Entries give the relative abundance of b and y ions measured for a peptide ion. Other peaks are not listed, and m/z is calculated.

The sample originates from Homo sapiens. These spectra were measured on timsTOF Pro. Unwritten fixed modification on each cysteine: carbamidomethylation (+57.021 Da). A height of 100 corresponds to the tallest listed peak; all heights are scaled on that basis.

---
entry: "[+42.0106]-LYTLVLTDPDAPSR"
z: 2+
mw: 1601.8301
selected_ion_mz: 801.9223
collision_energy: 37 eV
msms:
- [319.165, 44, "b2"]
- [359.204, 33, "y3"]
- [420.213, 59, "b3"]
- [430.241, 34, "y4"]
- [533.297, 86, "b4"]
- [545.268, 28, "y5"]
- [632.365, 41, "b5"]
- [642.321, 100, "y6"]
- [745.449, 56, "b6"]
- [757.348, 29, "y7"]
- [858.395, 92, "y8"]
- [971.479, 81, "y9"]
- [1070.548, 31, "y10"]
- [1183.632, 12, "y11"]
- [1284.679, 40, "y12"]

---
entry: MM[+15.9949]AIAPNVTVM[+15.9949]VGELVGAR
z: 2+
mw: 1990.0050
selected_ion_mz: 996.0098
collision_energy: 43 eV
msms:
- [279.083, 22, "b2"]
- [303.178, 45, "y3"]
- [350.120, 65, "b3"]
- [402.246, 47, "y4"]
- [463.204, 48, "b4"]
- [515.330, 30, "y5"]
- [534.241, 100, "b5"]
- [631.294, 34, "b6"]
- [644.373, 24, "y6"]
- [701.394, 18, "y7"]
- [800.462, 18, "y8"]
- [844.406, 22, "b8"]
- [945.453, 11, "b9"]
- [947.498, 13, "y9"]
- [1046.566, 28, "y10"]
- [1147.614, 12, "y11"]
- [1246.682, 21, "y12"]
- [1290.625, 7, "b12"]
- [1457.778, 31, "y14"]
- [1528.815, 6, "y15"]

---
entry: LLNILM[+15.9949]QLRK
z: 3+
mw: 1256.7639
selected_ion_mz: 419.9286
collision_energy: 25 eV
msms:
- [402.742, 100, "y6^2"]
- [544.357, 72, "y4"]
- [572.847, 85, "y9^2"]
- [691.392, 34, "y5"]
- [804.476, 36, "y6"]
- [917.560, 33, "y7"]

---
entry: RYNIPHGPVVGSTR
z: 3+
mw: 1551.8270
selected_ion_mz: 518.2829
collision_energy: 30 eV
msms:
- [260.148, 33, "y5^2"]
- [320.172, 24, "b2"]
- [358.208, 21, "y7^2"]
- [363.199, 26, "y3"]
- [391.209, 21, "b6^2"]
- [419.720, 38, "b7^2"]
- [420.220, 71, "y4"]
- [434.215, 20, "b3"]
- [455.249, 17, "y9^2"]
- [503.775, 29, "y10^2"]
- [517.780, 32, "b9^2"]
- [519.289, 65, "y5"]
- [547.299, 100, "b4"]
- [617.339, 25, "y12^2"]
- [618.357, 53, "y6"]
- [639.341, 15, "b12^2"]
- [644.352, 21, "b5"]
- [715.410, 48, "y7"]
- [772.431, 76, "y8"]
- [781.410, 35, "b6"]
- [838.432, 45, "b7"]
- [909.490, 22, "y9"]
- [1006.543, 15, "y10"]

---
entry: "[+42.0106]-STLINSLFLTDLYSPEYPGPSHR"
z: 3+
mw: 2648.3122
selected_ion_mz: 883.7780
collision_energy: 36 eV
msms:
- [231.098, 45, "b2"]
- [312.178, 38, "y2"]
- [344.182, 90, "b3"]
- [457.266, 100, "b4"]
- [496.263, 22, "y4"]
- [520.251, 47, "y9^2"]
- [553.284, 44, "y5"]
- [563.767, 63, "y10^2"]
- [571.309, 31, "b5"]
- [645.299, 54, "y11^2"]
- [650.337, 42, "y6"]
- [658.341, 31, "b6"]
- [771.425, 30, "b7"]
- [813.400, 15, "y7"]
- [866.420, 38, "y15^2"]
- [918.493, 7, "b8"]
- [939.955, 15, "y16^2"]
- [996.497, 66, "y17^2"]
- [1031.577, 22, "b9"]
- [1039.496, 17, "y9"]
- [1040.013, 44, "y18^2"]
- [1097.034, 55, "y19^2"]
- [1126.528, 28, "y10"]
- [1153.576, 42, "y20^2"]
- [1210.118, 33, "y21^2"]

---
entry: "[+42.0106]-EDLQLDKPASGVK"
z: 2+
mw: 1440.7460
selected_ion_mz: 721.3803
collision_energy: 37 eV
msms:
- [287.087, 32, "b2"]
- [303.203, 49, "y3"]
- [390.235, 25, "y4"]
- [400.171, 36, "b3"]
- [461.272, 20, "y5"]
- [528.230, 24, "b4"]
- [558.325, 100, "y6"]
- [641.314, 28, "b5"]
- [686.420, 81, "y7"]
- [756.341, 25, "b6"]
- [801.446, 74, "y8"]
- [914.531, 76, "y9"]
- [1042.589, 13, "y10"]
- [1052.526, 6, "b9"]
- [1139.558, 12, "b10"]
- [1155.673, 6, "y11"]
- [1295.648, 7, "b12"]

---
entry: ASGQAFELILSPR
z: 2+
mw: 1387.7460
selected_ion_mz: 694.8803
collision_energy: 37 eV
msms:
- [272.172, 22, "y2"]
- [344.156, 42, "b4"]
- [359.204, 35, "y3"]
- [415.194, 42, "b5"]
- [472.288, 44, "y4"]
- [562.262, 23, "b6"]
- [585.372, 100, "y5"]
- [691.305, 32, "b7"]
- [698.456, 20, "y6"]
- [804.389, 20, "b8"]
- [827.499, 52, "y7"]
- [974.567, 56, "y8"]
- [1045.604, 33, "y9"]
- [1117.589, 27, "b11"]
- [1173.663, 19, "y10"]
- [1230.684, 18, "y11"]

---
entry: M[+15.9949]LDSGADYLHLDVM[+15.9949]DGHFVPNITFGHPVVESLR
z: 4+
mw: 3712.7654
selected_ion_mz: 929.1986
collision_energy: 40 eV
msms:
- [261.127, 57, "b2"]
- [375.235, 23, "y3"]
- [376.154, 55, "b3"]
- [400.237, 61, "y7^2"]
- [463.186, 100, "b4"]
- [497.277, 66, "y9^2"]
- [504.278, 49, "y4"]
- [520.207, 39, "b5"]
- [591.244, 23, "b6"]
- [603.346, 31, "y5"]
- [702.414, 10, "y6"]
- [706.271, 48, "b7"]
- [783.425, 65, "y14^2"]
- [799.467, 33, "y7"]
- [832.960, 11, "y15^2"]
- [869.335, 10, "b8"]
- [906.494, 49, "y16^2"]
- [936.526, 22, "y8"]
- [982.419, 27, "b9"]
- [1025.438, 56, "b18^2"]
- [1074.972, 42, "b19^2"]
- [1123.498, 57, "b20^2"]
- [1241.613, 75, "y22^2"]
- [1241.664, 34, "y11"]
- [1565.844, 10, "y14"]

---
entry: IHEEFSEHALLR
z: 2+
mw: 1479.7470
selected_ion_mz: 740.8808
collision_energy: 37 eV
msms:
- [251.150, 84, "b2"]
- [288.203, 22, "y2"]
- [380.193, 100, "b3"]
- [472.324, 34, "y4"]
- [509.235, 43, "b4"]
- [609.383, 57, "y5"]
- [656.304, 37, "b5"]
- [738.426, 19, "y6"]
- [743.336, 15, "b6"]
- [825.458, 22, "y7"]
- [872.378, 28, "b7"]
- [972.526, 30, "y8"]
- [1101.569, 46, "y9"]
- [1230.611, 18, "y10"]